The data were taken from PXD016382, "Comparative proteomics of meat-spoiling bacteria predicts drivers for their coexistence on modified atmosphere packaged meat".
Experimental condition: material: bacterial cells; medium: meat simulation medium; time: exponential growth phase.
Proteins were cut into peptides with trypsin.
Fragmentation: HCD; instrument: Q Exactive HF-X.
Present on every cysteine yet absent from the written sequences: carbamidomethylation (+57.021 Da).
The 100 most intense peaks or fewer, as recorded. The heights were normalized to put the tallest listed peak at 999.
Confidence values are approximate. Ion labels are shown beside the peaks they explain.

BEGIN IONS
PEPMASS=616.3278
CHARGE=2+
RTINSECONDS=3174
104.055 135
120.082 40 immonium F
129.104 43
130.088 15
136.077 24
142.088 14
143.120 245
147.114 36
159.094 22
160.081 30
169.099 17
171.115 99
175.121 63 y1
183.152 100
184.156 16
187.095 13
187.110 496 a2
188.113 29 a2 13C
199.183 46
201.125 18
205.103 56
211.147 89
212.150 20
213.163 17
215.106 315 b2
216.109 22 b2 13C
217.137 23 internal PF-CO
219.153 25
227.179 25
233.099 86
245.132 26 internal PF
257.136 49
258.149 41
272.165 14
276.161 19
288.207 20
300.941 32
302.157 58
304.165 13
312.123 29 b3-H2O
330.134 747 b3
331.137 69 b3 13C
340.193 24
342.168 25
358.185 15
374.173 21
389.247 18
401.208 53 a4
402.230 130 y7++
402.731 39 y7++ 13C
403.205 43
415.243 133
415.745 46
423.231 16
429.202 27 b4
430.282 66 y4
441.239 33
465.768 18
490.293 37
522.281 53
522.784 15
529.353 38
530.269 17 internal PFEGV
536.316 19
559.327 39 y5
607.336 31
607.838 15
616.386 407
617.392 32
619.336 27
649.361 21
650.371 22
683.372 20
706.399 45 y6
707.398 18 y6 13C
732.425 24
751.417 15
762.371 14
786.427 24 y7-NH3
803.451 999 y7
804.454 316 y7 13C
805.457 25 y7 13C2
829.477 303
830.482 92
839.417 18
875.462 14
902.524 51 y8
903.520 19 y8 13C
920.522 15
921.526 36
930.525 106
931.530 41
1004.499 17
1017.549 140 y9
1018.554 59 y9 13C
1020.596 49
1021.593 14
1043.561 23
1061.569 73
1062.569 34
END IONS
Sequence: DVDVPFEGVVR
Estimated confidence: confident
Close rivals: none close
Intensity explained: 53%
Backbone bonds with an ion: 7 of 10
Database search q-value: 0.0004
Protein's organism: Carnobacterium divergens
Neutral mass: 1230.641 Da
Probably co-isolated: GIMTPLETIEK, 2+, precursor 616.34. Ions: 147.114 is y1, 171.115 is b2, 276.161 is y2, 302.157 is b3, 389.247 is y3, 403.205 is b4, 490.293 is y4, 619.336 is y5, 732.425 is y6, 829.477 is y7, 930.525 is y8, 1061.569 is y9